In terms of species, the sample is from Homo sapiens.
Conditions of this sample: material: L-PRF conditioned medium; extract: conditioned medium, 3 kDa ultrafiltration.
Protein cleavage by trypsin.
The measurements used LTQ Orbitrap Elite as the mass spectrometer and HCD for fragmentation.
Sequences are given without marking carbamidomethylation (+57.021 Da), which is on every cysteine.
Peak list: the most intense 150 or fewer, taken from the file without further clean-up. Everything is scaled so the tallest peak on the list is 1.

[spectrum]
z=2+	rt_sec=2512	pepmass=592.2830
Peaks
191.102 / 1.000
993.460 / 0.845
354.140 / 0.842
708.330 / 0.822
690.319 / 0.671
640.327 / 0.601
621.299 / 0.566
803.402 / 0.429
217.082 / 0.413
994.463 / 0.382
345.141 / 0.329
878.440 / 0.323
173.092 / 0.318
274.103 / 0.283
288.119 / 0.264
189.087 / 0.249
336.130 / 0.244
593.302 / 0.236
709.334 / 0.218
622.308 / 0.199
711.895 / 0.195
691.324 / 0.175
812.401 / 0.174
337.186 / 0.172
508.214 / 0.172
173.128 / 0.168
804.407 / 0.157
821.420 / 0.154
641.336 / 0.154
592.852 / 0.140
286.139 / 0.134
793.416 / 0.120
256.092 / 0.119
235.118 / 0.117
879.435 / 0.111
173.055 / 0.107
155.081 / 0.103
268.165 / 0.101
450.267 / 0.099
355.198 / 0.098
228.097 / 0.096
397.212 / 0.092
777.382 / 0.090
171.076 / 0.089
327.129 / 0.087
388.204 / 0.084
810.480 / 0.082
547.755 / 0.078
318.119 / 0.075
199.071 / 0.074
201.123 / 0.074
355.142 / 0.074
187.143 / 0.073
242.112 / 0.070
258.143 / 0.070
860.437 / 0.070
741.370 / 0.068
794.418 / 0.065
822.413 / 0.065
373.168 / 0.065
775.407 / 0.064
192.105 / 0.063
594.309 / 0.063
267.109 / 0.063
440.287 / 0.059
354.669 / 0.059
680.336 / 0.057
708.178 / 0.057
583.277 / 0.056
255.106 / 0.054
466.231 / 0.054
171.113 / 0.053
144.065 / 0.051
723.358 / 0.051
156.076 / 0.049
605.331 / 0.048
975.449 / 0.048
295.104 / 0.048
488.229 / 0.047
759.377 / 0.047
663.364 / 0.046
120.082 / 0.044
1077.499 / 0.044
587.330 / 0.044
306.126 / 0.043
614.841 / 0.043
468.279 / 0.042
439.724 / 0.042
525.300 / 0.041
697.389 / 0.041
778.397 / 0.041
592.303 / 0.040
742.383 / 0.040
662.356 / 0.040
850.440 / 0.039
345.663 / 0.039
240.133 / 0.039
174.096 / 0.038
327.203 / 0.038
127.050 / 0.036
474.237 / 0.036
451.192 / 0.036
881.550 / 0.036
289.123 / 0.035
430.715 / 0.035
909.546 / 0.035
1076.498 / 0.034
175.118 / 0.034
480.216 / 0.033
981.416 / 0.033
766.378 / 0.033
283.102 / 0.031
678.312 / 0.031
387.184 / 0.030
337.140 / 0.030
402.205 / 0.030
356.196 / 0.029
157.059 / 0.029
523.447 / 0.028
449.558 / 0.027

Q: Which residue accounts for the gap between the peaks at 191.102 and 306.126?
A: Observed 115.024, residue mass 115.027, matched to aspartate (D).

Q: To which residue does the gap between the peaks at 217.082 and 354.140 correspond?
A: The gap amounts to 137.058; the matching residue is histidine (H) at residue mass 137.059.

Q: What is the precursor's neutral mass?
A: Neutral mass: 1182.551 Da; formula: (m/z − 1.00728) × 2.

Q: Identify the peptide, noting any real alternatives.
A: SEHPGLSIGDTA
How sure: near certain, 99%

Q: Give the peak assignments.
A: 191.10 = y2 | 306.13 = y3 | 217.08 = b2 | 354.14 = b3 | 451.19 = b4 | 508.21 = b5 | 621.30 = b6 | 708.33 = b7 | 354.67 = b7²⁺ | 821.42 = b8 | 878.44 = b9 | 439.72 = b9²⁺ | 993.46 = b10 | 547.76 = b11²⁺ | 173.09 = y2-H2O | 288.12 = y3-H2O | 345.14 = y4-H2O | 199.07 = b2-H2O | 336.13 = b3-H2O | 690.32 = b7-H2O | 345.66 = b7-H2O²⁺ | 803.40 = b8-H2O | 402.21 = b8-H2O²⁺ | 430.72 = b9-H2O²⁺ | 975.45 = b10-H2O | 488.23 = b10-H2O²⁺ | 1076.50 = b11-H2O | 189.09 = a2 | 480.22 = a5 | 593.30 = a6 | 680.34 = a7 | 793.42 = a8 | 850.44 = a9 | 583.28 = parent-H2O²⁺ | 155.08 = PG internal | 171.11 = GL internal | 173.06 = GD internal | 173.13 = LS-CO internal | 201.12 = LS internal | 235.12 = HP internal | 240.13 = GLS-H2O internal | 256.09 = GDT-H2O internal | 258.14 = GLS internal | 267.11 = EH internal | 268.17 = PGL internal | 274.10 = GDT internal | 286.14 = IGD internal | 355.20 = PGLS internal | 373.17 = SIGD internal | 387.18 = IGDT internal | 468.28 = PGLSI internal | 525.30 = PGLSIG internal | 174.10 = y2-H2O iso1 | 192.11 = y2 iso1 | 289.12 = y3-H2O iso1 | 355.14 = b3 iso1 | 594.31 = a6 iso1 | 622.31 = b6 iso1 | 691.32 = b7-H2O iso1 | 709.33 = b7 iso1 | 794.42 = a8 iso1 | 804.41 = b8-H2O iso1 | 879.44 = b9 iso1 | 994.46 = b10 iso1 | 1077.50 = b11-H2O iso1

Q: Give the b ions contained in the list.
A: b2, b3, b4, b5, b6, b7, b8, b9, b10 and b11.